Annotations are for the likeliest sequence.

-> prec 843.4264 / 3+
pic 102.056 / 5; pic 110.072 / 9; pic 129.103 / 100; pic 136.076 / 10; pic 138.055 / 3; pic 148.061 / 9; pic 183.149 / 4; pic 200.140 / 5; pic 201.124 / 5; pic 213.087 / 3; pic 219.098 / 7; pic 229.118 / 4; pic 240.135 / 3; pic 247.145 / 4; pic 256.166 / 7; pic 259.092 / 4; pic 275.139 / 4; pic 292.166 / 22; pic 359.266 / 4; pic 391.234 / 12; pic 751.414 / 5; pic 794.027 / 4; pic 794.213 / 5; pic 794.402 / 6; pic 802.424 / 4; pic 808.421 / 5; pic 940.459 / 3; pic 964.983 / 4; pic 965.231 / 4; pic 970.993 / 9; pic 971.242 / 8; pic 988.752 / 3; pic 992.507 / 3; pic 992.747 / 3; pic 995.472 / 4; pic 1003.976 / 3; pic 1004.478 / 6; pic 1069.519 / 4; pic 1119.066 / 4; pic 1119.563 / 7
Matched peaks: 102.056 immonium E, 110.072 immonium H, 136.076 immonium Y, 275.139 b2-NH3, 292.166 b2, 359.266 y3, 391.234 b3, 802.424 y14++, 1004.478 b8-H2O, 1069.519 y18++, 1119.066 y19++, 1119.563 y19++ 13C
Candidate sequences: {"YKVEEEFPDLSKHNNHMAKVL": "90%"}
Calculated mass: 2527.2529 Da
Error: +1.7 ppm
Matched intensity: 29%
Backbone bonds with an ion: 4 of 20
Protein: creatine kinase (C7ASM1)
Location: 14-34
Neutral mass: 2527.257 Da
Order taken from the database: Y1-K2, E4-F7, P8-A18, K19-L21

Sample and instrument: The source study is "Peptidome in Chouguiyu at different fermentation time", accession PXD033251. The origin of the sample is Siniperca chuatsi. Recorded for this sample: material: fermented fish (Chouguiyu); treatment: spontaneous fermentation; time: 8 days fermentation; extract: peptide extract (0.01 M HCl, ethanol deproteinised). Enzyme: none (no digestion step). Spectra were recorded on Q Exactive HF using HCD fragmentation.